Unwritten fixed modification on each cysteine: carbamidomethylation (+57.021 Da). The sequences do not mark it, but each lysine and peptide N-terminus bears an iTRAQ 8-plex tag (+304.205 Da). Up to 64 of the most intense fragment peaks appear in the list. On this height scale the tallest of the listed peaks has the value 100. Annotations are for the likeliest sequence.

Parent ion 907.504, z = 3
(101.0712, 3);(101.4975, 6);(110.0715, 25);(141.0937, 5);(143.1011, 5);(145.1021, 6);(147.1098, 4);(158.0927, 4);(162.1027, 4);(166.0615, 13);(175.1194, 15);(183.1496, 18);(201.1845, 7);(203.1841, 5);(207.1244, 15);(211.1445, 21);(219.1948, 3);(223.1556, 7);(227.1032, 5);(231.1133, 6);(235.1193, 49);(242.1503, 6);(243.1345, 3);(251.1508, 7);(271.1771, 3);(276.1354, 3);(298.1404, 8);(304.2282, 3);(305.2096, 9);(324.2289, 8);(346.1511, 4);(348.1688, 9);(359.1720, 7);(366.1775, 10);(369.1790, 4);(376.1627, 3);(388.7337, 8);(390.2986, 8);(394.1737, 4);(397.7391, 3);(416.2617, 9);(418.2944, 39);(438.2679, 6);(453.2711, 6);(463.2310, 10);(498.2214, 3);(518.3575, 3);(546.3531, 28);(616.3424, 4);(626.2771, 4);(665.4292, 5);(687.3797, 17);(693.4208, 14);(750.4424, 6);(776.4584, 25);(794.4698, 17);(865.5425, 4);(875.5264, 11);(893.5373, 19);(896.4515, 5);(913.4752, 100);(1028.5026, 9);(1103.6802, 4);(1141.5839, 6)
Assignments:
* 101.0712 = immonium Q
* 110.0715 = immonium H
* 158.0927 = y1-NH3+
* 175.1194 = y1+
* 183.1496 = internal-PL-CO
* 207.1244 = internal-PH-CO
* 211.1445 = internal-PL
* 223.1556 = internal-HL-CO
* 227.1032 = internal-EP
* 235.1193 = internal-PH
* 242.1503 = internal-QI
* 243.1345 = internal-LE
* 251.1508 = internal-HL
* 271.1771 = y2-NH3+
* 276.1354 = internal-QF
* 298.1404 = internal-PEA
* 305.2096 = whole tag
* 324.2289 = internal-PLL
* 366.1775 = internal-HLD
* 369.1790 = internal-PEAA
* 390.2986 = a1+
* 416.2617 = y3+
* 418.2944 = b1+
* 453.2711 = internal-PLLE
* 463.2310 = internal-PHLD
* 498.2214 = internal-PEAAE
* 518.3575 = a2+
* 546.3531 = b2+
* 616.3424 = y5+
* 626.2771 = internal-PEAAEQ
* 665.4292 = a3+
* 687.3797 = y6+
* 693.4208 = b3+
* 776.4584 = b4-H2O+
* 794.4698 = b4+
* 865.5425 = a5+
* 875.5264 = b5-H2O+
* 893.5373 = b5+
* 896.4515 = y8-NH3+
* 913.4752 = y8+
* 1028.5026 = y9+
* 1103.6802 = b7+
* 1141.5839 = y10+
Best match: IQFTVPLLEPHLDPEAAEQIR [very strong]
PTMs: only the fixed ones; Matched intensity: 83%; Bonds covered: 13 of 20

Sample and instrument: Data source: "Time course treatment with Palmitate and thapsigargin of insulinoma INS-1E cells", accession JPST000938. The sample under study is from Rattus rattus. Conditions of this sample: material: INS-1E insulinoma cells; strain: INS-1E. Enzyme: trypsin. MS instrument: LTQ Orbitrap Velos | fragmentation: HCD.